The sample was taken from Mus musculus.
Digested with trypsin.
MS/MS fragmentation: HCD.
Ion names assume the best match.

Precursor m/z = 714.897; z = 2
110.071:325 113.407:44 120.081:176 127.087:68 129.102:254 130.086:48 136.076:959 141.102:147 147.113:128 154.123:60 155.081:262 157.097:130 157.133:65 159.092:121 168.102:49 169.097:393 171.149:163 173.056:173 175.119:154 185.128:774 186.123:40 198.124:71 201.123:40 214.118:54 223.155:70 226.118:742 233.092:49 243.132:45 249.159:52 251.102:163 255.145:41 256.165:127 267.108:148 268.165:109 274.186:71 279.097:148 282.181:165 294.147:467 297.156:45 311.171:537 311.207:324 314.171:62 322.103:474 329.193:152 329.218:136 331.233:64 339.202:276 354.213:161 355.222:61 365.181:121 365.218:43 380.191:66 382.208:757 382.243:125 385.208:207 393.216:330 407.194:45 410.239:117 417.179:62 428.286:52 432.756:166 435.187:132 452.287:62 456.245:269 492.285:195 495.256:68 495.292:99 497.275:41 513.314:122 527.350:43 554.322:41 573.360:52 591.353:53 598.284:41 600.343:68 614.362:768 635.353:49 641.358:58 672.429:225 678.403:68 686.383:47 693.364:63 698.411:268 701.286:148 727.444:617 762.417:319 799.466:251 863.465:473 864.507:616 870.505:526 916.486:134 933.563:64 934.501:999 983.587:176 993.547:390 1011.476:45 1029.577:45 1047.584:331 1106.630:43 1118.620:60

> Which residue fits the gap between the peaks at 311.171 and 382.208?
Peak-to-peak difference 71.037; matches alanine (A), residue mass 71.037.

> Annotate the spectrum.
| m/z | ion |
|---|---|
| 934.501 | y9 |
| 382.208 | b4 |
| 226.118 | internal GPA |
| 311.171 | b3 |
| 870.505 | y9-CH4SO |
| 863.465 | y8 |
| 294.147 | y2 |
| 1047.584 | y10 |
| 393.216 | y3 |
| 762.417 | y7 |
| 339.202 | internal GPAL |
| 129.102 | a1 |
| 799.466 | y8-CH4SO |
| 492.285 | y4 |
| 983.587 | y10-CH4SO |
| 282.181 | internal PAL |
| 354.213 | a4 |
| 329.218 | y3-CH4SO |
| 916.486 | y9-H2O |
| 157.097 | b1 |
| 147.113 | y1 |
| 256.165 | internal ALA |
| 495.292 | b5 |
| 1118.620 | y11 |
| 214.118 | b2 |
| 591.353 | y5 |
| 428.286 | y4-CH4SO |
| 130.086 | y1-NH3 |
| 1029.577 | y10-H2O |
| 527.350 | y5-CH4SO |
| 186.123 | a2 |

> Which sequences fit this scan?
(carb)-LGPALATGNVVVM(ox)K 0.90